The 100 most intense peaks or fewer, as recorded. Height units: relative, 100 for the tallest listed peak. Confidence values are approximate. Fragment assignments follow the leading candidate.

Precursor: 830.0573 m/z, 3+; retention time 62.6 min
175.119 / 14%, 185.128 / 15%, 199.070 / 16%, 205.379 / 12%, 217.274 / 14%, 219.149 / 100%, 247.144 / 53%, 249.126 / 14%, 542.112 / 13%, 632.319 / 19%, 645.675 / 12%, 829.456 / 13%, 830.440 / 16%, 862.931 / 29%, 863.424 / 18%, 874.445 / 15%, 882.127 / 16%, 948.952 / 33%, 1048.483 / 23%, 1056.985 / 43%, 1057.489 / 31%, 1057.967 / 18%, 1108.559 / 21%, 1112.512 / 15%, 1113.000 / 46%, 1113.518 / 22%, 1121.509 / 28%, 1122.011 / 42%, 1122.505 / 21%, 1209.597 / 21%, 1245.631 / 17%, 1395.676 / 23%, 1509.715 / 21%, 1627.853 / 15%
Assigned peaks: a2+ 219.149 | b2+ 247.144 | y18-NH3++ 1113.000 | y17++ 1056.985 | y18++ 13C 1122.011 | y15++ 948.952 | y17++ 13C 1057.489 | y13++ 862.931 | y18++ 1121.509 | y17-NH3++ 1048.483 | y10+ 1395.676 | y18++ 13C2 1122.505 | y11+ 1509.715 | y8+ 1108.559 | y9+ 1209.597 | y4+ 632.319 | y18-H2O++ 1112.512 | y6+ 874.445 | y1+ 175.119
Peptide call: VFESEGDSKNWTSFNKFFYR (99%)
PTMs: none | Chemical formula: C116H158N28O34 | Precursor mass error: +0.2 ppm | Bonds covered: 11 of 19 | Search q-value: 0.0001 | Protein's organism: Aspergillus brasiliensis | Residues whose order the peaks leave open: V1-F2, S4-E5, G6-D7, S8-K9, S13-F14, N15-K16, F17-Y19

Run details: The sample was prepared from Aspergillus brasiliensis CBS 101740. Experimental condition: strain: CBS 101740; material: conidia; treatment: untreated control; dose: 0 J/cm2. Digest: trypsin. The instrument was Q Exactive HF.